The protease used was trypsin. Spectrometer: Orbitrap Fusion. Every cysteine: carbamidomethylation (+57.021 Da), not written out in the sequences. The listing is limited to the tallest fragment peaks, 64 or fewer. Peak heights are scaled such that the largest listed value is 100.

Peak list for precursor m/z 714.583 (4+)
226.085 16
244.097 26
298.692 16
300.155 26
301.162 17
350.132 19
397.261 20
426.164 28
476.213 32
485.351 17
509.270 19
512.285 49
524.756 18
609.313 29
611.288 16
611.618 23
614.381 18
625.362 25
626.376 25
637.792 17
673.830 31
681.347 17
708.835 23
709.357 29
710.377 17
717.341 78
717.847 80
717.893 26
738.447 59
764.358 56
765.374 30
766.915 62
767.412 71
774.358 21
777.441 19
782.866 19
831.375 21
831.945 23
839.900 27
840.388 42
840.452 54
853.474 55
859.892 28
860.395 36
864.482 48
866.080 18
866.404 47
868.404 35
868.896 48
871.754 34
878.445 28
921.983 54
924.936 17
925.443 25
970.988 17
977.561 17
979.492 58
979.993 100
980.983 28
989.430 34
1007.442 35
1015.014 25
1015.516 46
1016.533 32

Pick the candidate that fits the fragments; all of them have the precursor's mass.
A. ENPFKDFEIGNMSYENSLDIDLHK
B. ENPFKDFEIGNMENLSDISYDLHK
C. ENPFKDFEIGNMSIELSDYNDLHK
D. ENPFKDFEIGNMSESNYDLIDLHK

Candidate D. How many b and y ions does each candidate match? 12 for A, 9 for B, 10 for C and 15 for D.

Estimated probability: 0.99
Fragment assignments:
  226.085 b2-H2O
  244.097 b2
  397.261 y3
  512.285 y4
  609.313 y10++
  625.362 y5
  637.792 b11-NH3++
  673.830 y11++
  708.835 y12-NH3++
  717.341 y12++
  717.847 y12++ M+1
  738.447 y6
  764.358 internal-PFKDFE
  774.358 y13-NH3++
  782.866 y13++
  831.375 y14-NH3++
  839.900 y14++
  853.474 y7
  859.892 y15-NH3++
  860.395 b7-H2O
  868.404 y15++
  924.936 y16++
  925.443 y16++ M+1
  989.430 b8-H2O
  1007.442 b8
  1016.533 y8
Another precursor seems to contribute: LADYFVNDLNISYEIKPK (3+, m/z 714.71): b3 300.155, y5 614.381, b6 709.357, y7 864.482, y8 977.561